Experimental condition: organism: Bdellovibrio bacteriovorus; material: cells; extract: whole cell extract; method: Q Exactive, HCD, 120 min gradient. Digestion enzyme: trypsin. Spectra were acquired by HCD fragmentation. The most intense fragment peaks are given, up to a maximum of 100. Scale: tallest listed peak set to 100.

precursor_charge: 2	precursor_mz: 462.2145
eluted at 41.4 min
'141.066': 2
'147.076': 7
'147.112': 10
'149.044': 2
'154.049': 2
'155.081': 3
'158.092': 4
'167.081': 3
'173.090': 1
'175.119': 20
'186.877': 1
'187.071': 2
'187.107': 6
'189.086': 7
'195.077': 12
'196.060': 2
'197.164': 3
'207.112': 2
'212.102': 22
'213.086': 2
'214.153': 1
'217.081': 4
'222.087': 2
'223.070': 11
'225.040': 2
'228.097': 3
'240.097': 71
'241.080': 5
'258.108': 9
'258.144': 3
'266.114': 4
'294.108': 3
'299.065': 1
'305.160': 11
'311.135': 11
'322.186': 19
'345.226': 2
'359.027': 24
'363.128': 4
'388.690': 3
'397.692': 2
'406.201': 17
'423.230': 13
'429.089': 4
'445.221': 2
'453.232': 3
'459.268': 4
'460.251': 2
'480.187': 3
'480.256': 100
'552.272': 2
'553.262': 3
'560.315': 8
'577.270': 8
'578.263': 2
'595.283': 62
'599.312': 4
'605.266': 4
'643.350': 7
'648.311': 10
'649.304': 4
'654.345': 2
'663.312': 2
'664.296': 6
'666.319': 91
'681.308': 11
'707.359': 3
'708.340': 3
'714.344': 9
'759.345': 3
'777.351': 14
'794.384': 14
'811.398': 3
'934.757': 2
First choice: EQADGTFR
How sure: firm, 99%
Chemical formula: C38H58N12O15 | Error: -0.0 ppm | Explained intensity: 64% | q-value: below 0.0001 | Organism: Bdellovibrio bacteriovorus
Fragment ions:
158.092 y1-NH3
175.119 y1
187.071 int(AD)
240.097 b2-H2O
241.080 b2-NH3
258.108 b2
305.160 y2-NH3
311.135 b3-H2O
322.186 y2
388.690 y7-H2O²⁺
397.692 y7²⁺
423.230 y3
480.256 y4
577.270 y5-H2O
595.283 y5
648.311 y6-H2O
666.319 y6
777.351 y7-NH3
794.384 y7